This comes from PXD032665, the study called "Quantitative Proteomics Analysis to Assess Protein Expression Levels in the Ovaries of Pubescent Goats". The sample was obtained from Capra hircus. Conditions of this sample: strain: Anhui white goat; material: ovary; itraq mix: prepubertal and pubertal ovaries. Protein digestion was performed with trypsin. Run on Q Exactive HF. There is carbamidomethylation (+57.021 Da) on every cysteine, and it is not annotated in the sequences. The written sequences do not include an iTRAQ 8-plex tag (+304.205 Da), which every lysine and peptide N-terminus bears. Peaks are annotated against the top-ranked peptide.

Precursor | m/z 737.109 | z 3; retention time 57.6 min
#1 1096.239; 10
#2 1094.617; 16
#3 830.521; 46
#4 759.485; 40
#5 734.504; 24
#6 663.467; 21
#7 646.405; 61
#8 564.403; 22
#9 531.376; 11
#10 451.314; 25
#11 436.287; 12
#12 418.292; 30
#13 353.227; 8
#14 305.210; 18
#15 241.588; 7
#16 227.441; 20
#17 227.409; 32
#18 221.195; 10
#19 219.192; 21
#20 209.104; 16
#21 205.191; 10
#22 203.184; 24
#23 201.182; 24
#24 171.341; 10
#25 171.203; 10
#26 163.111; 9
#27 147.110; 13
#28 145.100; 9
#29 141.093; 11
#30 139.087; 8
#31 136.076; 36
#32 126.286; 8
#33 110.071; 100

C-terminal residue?
It is lysine (K).

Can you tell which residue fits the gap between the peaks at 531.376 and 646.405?
gap=115.029; residue=aspartate (D); residue mass=115.027

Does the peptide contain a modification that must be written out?
No, none.

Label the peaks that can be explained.
451.314	y1 +K
564.403	y2 +L
663.467	y3 +V
734.504	y4 +A
436.287	y5^2 +H
418.292	b1 +L
531.376	b2 +I
646.405	b3 +D
759.485	b4 +L
830.521	b5 +A
110.071	imm. H
136.076	imm. Y
305.210	tag ion

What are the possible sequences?
LIDLAYTPFHAVLK (0.99)

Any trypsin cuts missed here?
It has none.

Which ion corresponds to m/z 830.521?
m/z 830.521 corresponds to b5, i.e. the first 5 residues (LIDLA), charge 1+.

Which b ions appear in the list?
b1, b2, b3, b4 and b5.